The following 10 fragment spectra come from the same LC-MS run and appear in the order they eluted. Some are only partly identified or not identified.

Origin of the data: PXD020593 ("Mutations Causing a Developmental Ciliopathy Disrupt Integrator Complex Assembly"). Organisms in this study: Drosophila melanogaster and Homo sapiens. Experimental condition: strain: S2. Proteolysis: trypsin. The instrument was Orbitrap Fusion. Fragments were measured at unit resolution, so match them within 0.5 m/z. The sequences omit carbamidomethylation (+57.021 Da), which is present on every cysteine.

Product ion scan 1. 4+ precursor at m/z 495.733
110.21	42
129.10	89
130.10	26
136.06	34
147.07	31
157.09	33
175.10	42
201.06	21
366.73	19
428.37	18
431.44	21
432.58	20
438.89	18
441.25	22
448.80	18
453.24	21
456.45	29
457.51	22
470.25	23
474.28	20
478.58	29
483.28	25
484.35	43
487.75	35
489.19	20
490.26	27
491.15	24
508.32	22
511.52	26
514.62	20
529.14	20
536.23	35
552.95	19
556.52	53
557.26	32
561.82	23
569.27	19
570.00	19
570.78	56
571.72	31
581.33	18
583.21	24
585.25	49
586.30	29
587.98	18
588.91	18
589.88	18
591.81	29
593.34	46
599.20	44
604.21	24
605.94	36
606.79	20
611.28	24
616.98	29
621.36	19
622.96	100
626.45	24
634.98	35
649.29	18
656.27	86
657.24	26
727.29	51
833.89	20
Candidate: no reliable match
Observed mass: 1978.903 Da

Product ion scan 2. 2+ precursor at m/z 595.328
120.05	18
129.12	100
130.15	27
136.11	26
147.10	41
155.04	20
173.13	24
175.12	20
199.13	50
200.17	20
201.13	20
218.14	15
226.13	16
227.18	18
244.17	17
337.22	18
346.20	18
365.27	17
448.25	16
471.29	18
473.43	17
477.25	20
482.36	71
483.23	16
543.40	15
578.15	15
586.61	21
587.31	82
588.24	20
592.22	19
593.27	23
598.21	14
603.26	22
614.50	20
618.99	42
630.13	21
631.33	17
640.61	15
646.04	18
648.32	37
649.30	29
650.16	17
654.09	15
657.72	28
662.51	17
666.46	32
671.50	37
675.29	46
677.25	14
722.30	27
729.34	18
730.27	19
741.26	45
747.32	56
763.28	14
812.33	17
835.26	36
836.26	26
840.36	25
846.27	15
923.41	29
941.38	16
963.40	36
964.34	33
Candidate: LIKLEEDMAK, highly likely, 95%
Molecular formula: C52H92N12O17S
Source protein: Protein disulfide-isomerase (Pdi, P54399)
Observed mass: 1188.641 Da
Order not shown by the fragments: E6-M8
Peak assignments: y1 147.10 | y2 218.14 | y5 593.27 | y6 722.30 | y7 835.26 | y8 963.40 | y8++ 482.36 | b2 227.18 | y1-H2O 129.12 | b3-H2O 337.22 | a2 199.13 | p-H2O++ 586.61 | p-NH3++ 587.31

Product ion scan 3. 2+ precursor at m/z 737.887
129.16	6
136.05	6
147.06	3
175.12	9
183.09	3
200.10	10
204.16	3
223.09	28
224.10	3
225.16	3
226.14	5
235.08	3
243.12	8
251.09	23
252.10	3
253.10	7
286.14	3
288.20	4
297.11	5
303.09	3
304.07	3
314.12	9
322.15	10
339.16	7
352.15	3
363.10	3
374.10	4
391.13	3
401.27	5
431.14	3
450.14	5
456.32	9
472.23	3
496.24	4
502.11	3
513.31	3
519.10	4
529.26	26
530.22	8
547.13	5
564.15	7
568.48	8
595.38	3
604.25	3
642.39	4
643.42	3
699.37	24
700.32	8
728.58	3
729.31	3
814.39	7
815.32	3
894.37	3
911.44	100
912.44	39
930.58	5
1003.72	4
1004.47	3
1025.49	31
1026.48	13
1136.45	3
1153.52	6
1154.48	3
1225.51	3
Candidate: none found
Observed mass: 1473.759 Da

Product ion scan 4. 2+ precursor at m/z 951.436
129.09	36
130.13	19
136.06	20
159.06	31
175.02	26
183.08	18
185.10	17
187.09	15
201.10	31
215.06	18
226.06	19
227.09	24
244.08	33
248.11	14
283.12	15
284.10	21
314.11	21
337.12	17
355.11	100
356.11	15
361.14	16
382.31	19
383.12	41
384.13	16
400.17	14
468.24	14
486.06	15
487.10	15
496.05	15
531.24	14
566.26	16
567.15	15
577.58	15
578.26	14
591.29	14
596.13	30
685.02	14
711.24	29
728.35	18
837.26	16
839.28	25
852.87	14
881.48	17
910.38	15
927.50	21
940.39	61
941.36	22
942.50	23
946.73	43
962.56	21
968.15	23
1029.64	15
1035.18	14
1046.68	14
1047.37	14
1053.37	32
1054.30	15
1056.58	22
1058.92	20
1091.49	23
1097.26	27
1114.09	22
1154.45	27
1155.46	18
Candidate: no reliable match
Observed mass: 1900.857 Da

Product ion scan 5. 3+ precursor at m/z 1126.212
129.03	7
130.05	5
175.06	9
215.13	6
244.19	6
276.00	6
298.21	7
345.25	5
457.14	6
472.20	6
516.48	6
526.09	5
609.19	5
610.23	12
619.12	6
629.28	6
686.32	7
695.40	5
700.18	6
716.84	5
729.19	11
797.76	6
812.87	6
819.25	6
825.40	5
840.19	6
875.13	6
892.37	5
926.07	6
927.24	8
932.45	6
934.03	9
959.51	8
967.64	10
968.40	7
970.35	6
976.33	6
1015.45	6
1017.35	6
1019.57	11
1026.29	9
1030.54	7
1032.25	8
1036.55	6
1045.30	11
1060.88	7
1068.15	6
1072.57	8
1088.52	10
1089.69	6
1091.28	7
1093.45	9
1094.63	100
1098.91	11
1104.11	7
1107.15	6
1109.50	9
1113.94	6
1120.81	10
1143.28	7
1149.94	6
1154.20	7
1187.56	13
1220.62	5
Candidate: no peptide assigned
Observed mass: 3375.614 Da

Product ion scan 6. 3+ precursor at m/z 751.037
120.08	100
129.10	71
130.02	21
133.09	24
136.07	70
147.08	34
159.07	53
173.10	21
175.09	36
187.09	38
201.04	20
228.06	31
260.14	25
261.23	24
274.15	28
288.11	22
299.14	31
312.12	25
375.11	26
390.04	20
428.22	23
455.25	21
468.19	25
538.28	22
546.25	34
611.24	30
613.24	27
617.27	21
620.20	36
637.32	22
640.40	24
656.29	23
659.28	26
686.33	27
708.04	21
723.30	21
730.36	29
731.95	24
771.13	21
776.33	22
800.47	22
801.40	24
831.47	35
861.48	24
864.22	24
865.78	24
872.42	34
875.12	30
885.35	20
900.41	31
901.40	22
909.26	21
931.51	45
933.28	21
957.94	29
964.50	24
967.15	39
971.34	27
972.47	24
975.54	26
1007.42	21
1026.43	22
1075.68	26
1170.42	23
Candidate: TGCAISFVTKDDSALFYDLK, almost certain, 99%
Molecular formula: C101H155N23O33S
Observed mass: 2250.089 Da
Order not shown by the fragments: F7-F16
Peak assignments: y1 147.08 | y2 260.14 | y3 375.11 | y4 538.28 | y14++ 831.47 | y15++ 875.12 | y16++ 931.51 | y17++ 967.15 | y19++ 1075.68 | b2 159.07 | b4 390.04 | y1-H2O 129.10 | F immonium 120.08 | Y immonium 136.07

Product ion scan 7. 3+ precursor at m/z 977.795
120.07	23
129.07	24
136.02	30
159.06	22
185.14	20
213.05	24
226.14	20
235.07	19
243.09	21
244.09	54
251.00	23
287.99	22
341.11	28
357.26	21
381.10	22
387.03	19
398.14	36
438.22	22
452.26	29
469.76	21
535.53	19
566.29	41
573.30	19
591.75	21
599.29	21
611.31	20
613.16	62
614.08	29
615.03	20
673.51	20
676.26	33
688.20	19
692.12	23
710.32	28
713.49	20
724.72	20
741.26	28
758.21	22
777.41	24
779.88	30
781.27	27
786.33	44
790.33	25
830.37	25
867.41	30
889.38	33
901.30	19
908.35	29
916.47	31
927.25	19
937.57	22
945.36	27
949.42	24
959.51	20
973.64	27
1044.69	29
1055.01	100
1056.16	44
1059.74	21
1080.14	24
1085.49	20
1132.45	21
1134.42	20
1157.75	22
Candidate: no confident match
Observed mass: 2930.363 Da

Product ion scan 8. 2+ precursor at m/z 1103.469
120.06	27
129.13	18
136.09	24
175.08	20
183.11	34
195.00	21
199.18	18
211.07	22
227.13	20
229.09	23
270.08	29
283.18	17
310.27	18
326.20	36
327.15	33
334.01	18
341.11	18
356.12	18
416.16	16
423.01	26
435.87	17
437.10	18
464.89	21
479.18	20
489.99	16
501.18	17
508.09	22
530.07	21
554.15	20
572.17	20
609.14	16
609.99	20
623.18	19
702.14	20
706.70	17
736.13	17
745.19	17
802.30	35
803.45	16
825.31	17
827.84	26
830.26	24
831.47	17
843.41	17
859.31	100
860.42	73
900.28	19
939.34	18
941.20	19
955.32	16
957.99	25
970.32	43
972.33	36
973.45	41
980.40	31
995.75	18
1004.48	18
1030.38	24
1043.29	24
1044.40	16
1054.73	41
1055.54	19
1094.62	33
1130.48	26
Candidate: none found
Observed mass: 2204.923 Da

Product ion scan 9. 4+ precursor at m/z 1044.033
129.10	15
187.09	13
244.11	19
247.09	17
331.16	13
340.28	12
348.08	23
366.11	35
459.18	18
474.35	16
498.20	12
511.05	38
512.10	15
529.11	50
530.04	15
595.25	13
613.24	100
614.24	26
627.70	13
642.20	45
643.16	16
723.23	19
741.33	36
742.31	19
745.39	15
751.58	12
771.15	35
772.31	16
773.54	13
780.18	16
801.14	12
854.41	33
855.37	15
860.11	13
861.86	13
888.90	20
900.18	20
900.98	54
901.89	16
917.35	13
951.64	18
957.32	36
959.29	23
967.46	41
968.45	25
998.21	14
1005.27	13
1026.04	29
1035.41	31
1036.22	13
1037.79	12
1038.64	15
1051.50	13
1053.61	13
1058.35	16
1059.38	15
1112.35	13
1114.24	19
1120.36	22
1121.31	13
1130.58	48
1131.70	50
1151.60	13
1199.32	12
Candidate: no peptide assigned
Observed mass: 4172.103 Da

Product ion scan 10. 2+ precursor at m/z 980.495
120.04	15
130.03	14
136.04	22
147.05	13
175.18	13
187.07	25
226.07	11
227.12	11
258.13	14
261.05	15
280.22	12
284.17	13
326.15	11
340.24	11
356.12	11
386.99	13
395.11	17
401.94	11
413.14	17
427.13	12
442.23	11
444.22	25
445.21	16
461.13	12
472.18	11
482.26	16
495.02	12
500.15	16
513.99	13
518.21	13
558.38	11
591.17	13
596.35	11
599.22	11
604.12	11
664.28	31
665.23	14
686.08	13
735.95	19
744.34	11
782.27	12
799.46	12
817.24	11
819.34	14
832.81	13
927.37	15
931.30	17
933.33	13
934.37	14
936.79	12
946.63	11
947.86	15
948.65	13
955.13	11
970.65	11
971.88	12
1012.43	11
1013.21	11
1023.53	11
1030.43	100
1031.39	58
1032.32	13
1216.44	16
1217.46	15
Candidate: MEASVLLWPPTAPYEQK, highly likely, 90%
Molecular formula: C91H138N20O26S
Observed mass: 1958.975 Da
Order not shown by the fragments: M1-E2, A3-V5, P10-A12, P13-Q16
Peak assignments: y1 147.05 | y5 664.28 | y8 933.33 | y9 1030.43 | y10 1216.44 | b2 261.05 | b5 518.21 | b7 744.34 | y1-NH3 130.03 | y2-NH3 258.13 | y7-NH3 819.34 | y9-H2O 1012.43 | b5-H2O 500.15 | Y immonium 136.04 | y5 isotope 665.23 | y9 isotope 1031.39 | y10 isotope 1217.46